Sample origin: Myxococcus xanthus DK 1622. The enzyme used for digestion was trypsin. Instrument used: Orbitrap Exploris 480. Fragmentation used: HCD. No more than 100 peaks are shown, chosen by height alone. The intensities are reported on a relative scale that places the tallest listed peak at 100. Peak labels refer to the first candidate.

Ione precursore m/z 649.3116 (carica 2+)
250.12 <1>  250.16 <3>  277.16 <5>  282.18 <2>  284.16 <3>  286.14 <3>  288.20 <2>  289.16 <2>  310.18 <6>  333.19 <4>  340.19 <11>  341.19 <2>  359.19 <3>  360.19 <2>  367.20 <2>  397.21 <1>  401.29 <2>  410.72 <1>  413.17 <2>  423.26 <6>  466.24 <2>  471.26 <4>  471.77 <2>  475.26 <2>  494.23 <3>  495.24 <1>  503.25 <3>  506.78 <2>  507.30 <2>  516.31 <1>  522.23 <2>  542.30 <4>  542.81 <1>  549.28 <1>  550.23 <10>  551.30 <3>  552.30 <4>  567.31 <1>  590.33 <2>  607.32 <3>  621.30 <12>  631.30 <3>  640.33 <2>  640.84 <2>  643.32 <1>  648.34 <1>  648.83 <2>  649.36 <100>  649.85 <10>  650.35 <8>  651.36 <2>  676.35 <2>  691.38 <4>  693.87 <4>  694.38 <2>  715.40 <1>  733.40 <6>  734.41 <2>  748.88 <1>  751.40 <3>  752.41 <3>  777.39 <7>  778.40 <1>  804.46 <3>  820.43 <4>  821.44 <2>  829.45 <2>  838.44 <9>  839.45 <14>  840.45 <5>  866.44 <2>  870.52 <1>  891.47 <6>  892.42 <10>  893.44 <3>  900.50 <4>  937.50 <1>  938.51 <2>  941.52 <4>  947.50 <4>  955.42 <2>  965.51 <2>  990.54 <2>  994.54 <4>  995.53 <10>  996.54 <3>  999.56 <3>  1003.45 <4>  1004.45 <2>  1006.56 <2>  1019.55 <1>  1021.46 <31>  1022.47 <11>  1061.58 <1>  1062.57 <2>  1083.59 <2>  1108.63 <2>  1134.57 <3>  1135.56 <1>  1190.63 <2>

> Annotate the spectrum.
y2 at 288.20, y3 at 401.29, y4 at 516.31, y5 at 676.35, y6 at 777.39, y7 at 892.42, y8 at 1021.46, y9 at 1134.57, b2 at 277.16, y8-H2O at 1003.45, y6 isotope at 778.40, y7 isotope at 893.44, y8-H2O isotope at 1004.45, y8 isotope at 1022.47

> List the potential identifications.
YIEDTC(+57.02)DLIR 90%

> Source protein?
GTP pyrophosphokinase (relA, O52177), residues 233 to 242 (other genes whose proteins hold it: 1).

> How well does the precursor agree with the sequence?
Error in ppm: +5.1 (calculated m/z 649.3083).